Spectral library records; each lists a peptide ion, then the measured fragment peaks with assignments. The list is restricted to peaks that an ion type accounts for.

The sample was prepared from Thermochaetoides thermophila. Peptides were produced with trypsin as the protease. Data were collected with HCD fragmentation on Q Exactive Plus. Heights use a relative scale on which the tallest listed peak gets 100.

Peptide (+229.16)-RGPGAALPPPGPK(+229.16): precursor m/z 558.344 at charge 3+
473.327   100 = y2
627.401   48 = y4
824.528   38 = a7
376.274   37 = y1
362.730   36 = y5++
852.523   34 = b7
724.454   27 = y5
230.170   24 = tag ion
411.257   22 = y6++
475.292   21 = b8++
426.765   20 = b7++
530.348   20 = y3
739.441   16 = b6
237.167   13 = y2++
314.204   10 = y4++
370.222   8 = b6++
821.506   7 = y6
Estimated probability: 99%

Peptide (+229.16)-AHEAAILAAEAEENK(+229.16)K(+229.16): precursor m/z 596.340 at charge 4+
355.194   100 = b5++
724.410   92 = y9++
688.892   75 = y8++
319.676   54 = b4++
709.382   51 = b5
780.953   48 = y10++
588.852   44 = y6++
653.373   38 = y7++
411.736   35 = b6++
822.466   22 = b6
284.157   20 = b3++
553.333   18 = y5++
468.278   15 = b7++
638.345   13 = b4
230.170   13 = tag ion
488.812   11 = y4++
503.796   10 = b8++
438.265   9 = b2
376.275   9 = y1
424.291   8 = y3++
644.368   8 = y7-H2O++
837.495   7 = y11++
567.307   6 = b3
681.387   4 = a5
715.901   4 = y9-NH3++
873.012   4 = y12++
157.133   4 = int. AI-CO
185.128   4 = int. AI
935.552   4 = b7
201.087   3 = int. EA
272.124   3 = int. EAA
715.406   3 = y9-H2O++
367.269   3 = y2++
219.636   3 = b2++
Estimated probability: 90%

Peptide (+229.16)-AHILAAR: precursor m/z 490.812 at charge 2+
175.118   100 = y1
438.265   94 = b2
551.349   72 = b3
735.470   59 = b5
664.433   55 = b4
230.169   55 = tag ion
680.419   54 = y6
301.206   45 = b1
368.238   35 = b5++
543.360   31 = y5
332.720   31 = b4++
273.211   27 = a1
806.502   24 = b6
430.275   24 = y4
229.129   20 = y2-NH3
158.092   19 = y1-NH3
300.165   17 = y3-NH3
482.303   15 = p-NH3++
523.355   14 = a3
410.270   14 = a2
340.713   12 = y6++
317.192   10 = y3
110.071   10 = imm(H)
481.807   9 = p-H2O++
251.149   8 = int. HI
112.087   8 = imm(R-NH3)
223.154   7 = int. HI-CO
246.155   6 = y2
403.756   6 = b6++
707.475   6 = a5
413.249   5 = y4-NH3
663.392   5 = y6-NH3
636.438   5 = a4
Estimated probability: 99%

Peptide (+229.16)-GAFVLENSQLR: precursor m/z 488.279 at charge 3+
505.296   100 = b3
604.364   93 = b4
617.335   48 = y5
746.378   46 = y6
358.228   24 = b2
576.370   21 = a4
717.449   18 = b5
859.462   18 = y7
503.292   17 = y4
175.118   16 = y1
729.354   14 = y6-NH3
728.368   12 = y6-H2O
600.309   9 = y5-NH3
230.170   6 = tag ion
120.080   6 = imm(F)
416.261   6 = y3
102.055   6 = imm(E)
288.203   6 = y2
842.436   6 = y7-NH3
215.139   5 = int. LE-CO
330.233   4 = a2
846.492   4 = b6
243.133   4 = int. LE
271.176   4 = y2-NH3
399.234   3 = y3-NH3
330.140   3 = int. NSQ
158.092   3 = y1-NH3
216.097   3 = int. SQ
287.190   2 = b1
Estimated probability: 99%